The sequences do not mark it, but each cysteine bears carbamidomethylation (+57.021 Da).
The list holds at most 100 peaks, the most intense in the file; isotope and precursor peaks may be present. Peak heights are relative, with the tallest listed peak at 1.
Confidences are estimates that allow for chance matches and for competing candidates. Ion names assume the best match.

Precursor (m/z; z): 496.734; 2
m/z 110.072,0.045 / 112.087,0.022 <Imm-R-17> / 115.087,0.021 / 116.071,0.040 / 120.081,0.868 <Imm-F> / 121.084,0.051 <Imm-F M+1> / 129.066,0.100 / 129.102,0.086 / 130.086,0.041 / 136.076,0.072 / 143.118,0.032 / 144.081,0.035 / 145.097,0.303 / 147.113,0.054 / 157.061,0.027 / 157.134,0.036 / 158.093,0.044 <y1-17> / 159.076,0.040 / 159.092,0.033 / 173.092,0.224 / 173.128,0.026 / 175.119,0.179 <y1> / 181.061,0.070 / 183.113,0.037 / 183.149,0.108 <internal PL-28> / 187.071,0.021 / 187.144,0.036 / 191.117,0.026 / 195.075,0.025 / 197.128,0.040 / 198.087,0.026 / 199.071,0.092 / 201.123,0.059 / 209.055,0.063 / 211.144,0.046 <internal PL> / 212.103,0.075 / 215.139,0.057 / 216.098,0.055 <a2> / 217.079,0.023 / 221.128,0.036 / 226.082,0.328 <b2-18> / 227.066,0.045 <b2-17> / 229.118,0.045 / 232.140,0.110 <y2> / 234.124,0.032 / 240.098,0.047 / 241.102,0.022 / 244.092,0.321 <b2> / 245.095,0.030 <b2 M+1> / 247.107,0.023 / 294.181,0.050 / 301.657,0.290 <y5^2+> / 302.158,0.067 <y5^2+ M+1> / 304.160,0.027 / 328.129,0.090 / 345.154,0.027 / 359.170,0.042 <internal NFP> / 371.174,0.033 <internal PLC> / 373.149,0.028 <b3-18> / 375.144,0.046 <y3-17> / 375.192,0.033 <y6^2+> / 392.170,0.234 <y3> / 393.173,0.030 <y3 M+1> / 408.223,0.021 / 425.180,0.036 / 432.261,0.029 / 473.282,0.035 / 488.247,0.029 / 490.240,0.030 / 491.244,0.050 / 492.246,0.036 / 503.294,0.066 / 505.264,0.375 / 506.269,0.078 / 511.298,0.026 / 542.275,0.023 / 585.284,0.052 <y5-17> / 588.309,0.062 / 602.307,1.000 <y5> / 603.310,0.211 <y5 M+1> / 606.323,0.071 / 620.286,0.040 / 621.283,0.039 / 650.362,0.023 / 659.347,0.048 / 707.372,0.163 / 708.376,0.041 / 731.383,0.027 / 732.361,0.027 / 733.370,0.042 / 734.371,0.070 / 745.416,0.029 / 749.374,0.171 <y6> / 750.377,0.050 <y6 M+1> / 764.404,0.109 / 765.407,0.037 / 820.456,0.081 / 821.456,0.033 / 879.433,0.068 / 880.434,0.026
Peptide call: ENFPLCGR
Assignment confidence: 99%
PTMs: only the fixed ones
Molecular formula: C42H65N13O13S
Calculated monoisotopic mass: 991.4546 Da
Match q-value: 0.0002
Species: Homo sapiens
Neutral mass: 991.453 Da
Order not fixed by the main ion series: E1-N2, P4-L5

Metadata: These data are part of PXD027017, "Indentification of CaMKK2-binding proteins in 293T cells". The biological material was derived from Homo sapiens. Experimental condition: strain: HEK293T; material: cells; genotype: Flag empty vector; treatment: pull-down control (Flag empty vector); extract: anti-Flag immunoprecipitate. Proteolytic enzyme: trypsin. How were the spectra acquired? On Q Exactive, using HCD.